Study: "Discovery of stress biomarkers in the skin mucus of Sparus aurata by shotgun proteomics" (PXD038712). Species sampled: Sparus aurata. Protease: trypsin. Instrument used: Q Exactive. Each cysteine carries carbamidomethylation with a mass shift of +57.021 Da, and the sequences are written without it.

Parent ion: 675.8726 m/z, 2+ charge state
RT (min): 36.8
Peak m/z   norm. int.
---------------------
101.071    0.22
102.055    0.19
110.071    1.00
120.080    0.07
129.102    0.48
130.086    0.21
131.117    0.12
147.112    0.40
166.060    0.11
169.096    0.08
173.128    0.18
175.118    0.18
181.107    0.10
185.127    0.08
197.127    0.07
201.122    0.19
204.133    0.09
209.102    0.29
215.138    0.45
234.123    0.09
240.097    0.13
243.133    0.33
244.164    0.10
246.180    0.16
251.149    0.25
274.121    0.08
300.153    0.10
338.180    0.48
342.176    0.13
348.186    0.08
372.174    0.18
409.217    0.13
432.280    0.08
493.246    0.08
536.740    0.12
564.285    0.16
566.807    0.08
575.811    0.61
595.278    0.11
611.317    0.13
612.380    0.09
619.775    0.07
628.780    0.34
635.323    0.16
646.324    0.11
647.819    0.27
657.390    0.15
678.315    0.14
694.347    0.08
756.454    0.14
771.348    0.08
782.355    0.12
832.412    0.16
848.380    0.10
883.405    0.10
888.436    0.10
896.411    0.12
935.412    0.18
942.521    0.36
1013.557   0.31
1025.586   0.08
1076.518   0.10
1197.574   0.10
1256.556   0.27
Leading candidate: TVHAGEVGPASVVK, probability 0.99
Chemical formula: C59H99N17O19; Theoretical neutral mass: 1349.7303 Da; Error: +0.2 ppm; Intensity explained: 45%; Bond coverage: 8 of 13; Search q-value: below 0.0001; Protein match: Adenosine deaminase (ADA, A0A671UZQ4); Neutral mass: 1349.731 Da
Identified fragments: 102.055: immonium E, 110.071: immonium H, 129.102: y(1)-H2O, 130.086: y(1)-NH3, 147.112: y(1), 173.128: a(2), 201.122: b(2), 246.180: y(2), 338.180: b(3), 409.217: b(4), 432.280: y(4), 566.807: y(12)-H2O++, 575.811: y(12)++, 595.278: b(6), 657.390: y(7), 694.347: b(7), 756.454: y(8), 942.521: y(10), 1013.557: y(11)
Likely co-fragmented peptide: IEEIADVPSHSSDQAASNR, charge 3, m/z 675.99; its peaks: 175.118: y(1), 243.133: b(2), 372.174: b(3), 646.324: y(6), 848.380: y(8), 935.412: y(9), 1256.556: y(12)